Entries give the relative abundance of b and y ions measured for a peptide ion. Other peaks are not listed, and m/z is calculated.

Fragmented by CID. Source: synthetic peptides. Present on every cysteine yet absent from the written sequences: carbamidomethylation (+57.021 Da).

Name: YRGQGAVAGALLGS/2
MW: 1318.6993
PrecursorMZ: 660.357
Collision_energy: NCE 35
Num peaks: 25
276.155 80 y3
320.172 40 b2
377.193 20 b3
389.239 80 y4
430.722 20 b9²⁺
460.277 20 y5
466.241 80 b10²⁺
505.252 90 b4
517.298 70 y6
522.783 589 b11²⁺
562.273 50 b5
579.325 999 b12²⁺
588.335 210 y7
607.836 470 b13²⁺
633.310 210 b6
687.404 60 y8
732.379 320 b7
758.441 10 y9
803.416 290 b8
815.462 20 y10
860.437 70 b9
931.474 310 b10
1000.542 60 y12
1044.558 500 b11
1157.643 50 b12

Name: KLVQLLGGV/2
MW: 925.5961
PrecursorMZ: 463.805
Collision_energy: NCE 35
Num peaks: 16
175.108 110 y2
232.129 470 y3
242.186 60 b2
341.255 370 b3
345.213 380 y4
348.244 10 b6²⁺
376.755 20 b7²⁺
405.266 50 b8²⁺
458.297 40 y5
469.313 80 b4
582.397 460 b5
586.356 360 y6
685.424 100 y7
695.481 999 b6
752.503 200 b7
809.524 220 b8

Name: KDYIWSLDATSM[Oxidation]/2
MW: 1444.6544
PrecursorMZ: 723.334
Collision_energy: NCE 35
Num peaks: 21
244.129 60 b2
253.085 160 y2
354.133 120 y3
407.193 120 b3
425.170 100 y4
520.277 559 b4
540.197 410 y5
597.295 20 b10²⁺
640.812 70 b11²⁺
653.281 170 y6
706.356 999 b5
740.313 639 y7
793.388 180 b6
906.472 789 b7
926.392 789 y8
1021.499 250 b8
1039.476 70 y9
1092.536 230 b9
1193.584 340 b10
1202.540 10 y10
1280.616 240 b11

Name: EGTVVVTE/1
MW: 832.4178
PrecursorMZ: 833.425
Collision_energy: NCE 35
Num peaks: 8
249.108 34 y2
288.119 17 b3
387.187 85 b4
447.245 169 y4
486.256 677 b5
546.313 34 y5
585.324 999 b6
686.372 423 b7

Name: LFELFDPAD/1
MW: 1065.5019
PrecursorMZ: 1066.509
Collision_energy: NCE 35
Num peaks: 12
302.135 20 y3
390.202 90 b3
417.162 60 y4
503.286 110 b4
564.230 40 y5
650.355 170 b5
677.314 70 y6
765.382 999 b6
806.357 130 y7
862.435 30 b7
933.472 400 b8
953.425 10 y8

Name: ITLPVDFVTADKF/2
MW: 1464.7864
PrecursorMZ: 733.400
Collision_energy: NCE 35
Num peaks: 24
215.139 10 b2
294.181 40 y2
328.223 10 b3
409.208 30 y3
480.245 50 y4
524.344 20 b5
569.793 290 y10²⁺
581.293 150 y5
626.335 709 y11²⁺
639.371 60 b6
650.861 30 b12²⁺
676.858 20 y12²⁺
680.361 50 y6
786.440 30 b7
827.430 100 y7
885.508 50 b8
942.457 70 y8
986.556 20 b9
1041.525 30 y9
1057.593 10 b10
1138.578 999 y10
1172.620 80 b11
1251.662 160 y11
1352.710 20 y12

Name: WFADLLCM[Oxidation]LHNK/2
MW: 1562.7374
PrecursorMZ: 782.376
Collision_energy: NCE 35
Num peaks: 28
261.156 150 y2
334.155 200 b2
398.215 150 y3
405.192 70 b3
409.686 20 y6²⁺
466.228 20 y7²⁺
511.299 100 y4
520.219 170 b4
522.770 50 y8²⁺
580.284 80 y9²⁺
615.802 460 y10²⁺
633.303 170 b5
652.302 50 b10²⁺
658.334 140 y5
689.336 200 y11²⁺
709.323 80 b11²⁺
746.387 999 b6
818.365 559 y6
906.418 60 b7
931.449 509 y7
1044.533 280 y8
1053.453 50 b8
1159.560 240 y9
1166.537 200 b9
1230.597 410 y10
1303.596 320 b10
1377.665 40 y11
1417.639 60 b11

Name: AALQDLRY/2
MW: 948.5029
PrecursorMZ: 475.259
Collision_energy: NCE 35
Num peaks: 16
143.081 20 b2
182.081 160 y1
256.166 130 b3
338.182 140 y2
347.680 40 y5²⁺
384.224 300 b4
404.222 999 y6²⁺
439.740 40 y7²⁺
451.266 140 y3
499.251 70 b5
566.293 420 y4
612.335 60 b6
694.352 430 y5
768.436 310 b7
807.436 150 y6
878.473 10 y7

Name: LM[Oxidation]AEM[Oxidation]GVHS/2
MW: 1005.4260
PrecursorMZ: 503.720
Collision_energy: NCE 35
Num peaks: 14
243.109 90 y2
261.127 290 b2
332.164 90 b3
342.177 10 y3
399.199 70 y4
447.178 280 y8²⁺
451.199 270 b8²⁺
461.206 60 b4
546.234 100 y5
608.242 30 b5
675.277 120 y6
746.314 999 y7
764.332 60 b7
893.349 30 y8

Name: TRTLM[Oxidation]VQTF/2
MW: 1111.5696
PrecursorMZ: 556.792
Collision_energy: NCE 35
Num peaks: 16
166.086 60 y1
258.156 50 b2
267.134 380 y2
359.204 20 b3
359.699 20 b6²⁺
395.193 110 y3
423.729 70 b7²⁺
472.288 50 b4
474.253 999 b8²⁺
494.261 90 y4
619.323 230 b5
641.296 40 y5
718.392 280 b6
846.450 669 b7
855.428 70 y7
947.498 130 b8

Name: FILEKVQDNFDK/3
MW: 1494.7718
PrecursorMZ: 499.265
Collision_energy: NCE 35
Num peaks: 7
261.160 60 b2
487.271 10 b8²⁺
523.251 20 y4
561.775 50 y9²⁺
617.827 20 b10²⁺
618.317 999 y10²⁺
675.340 40 b11²⁺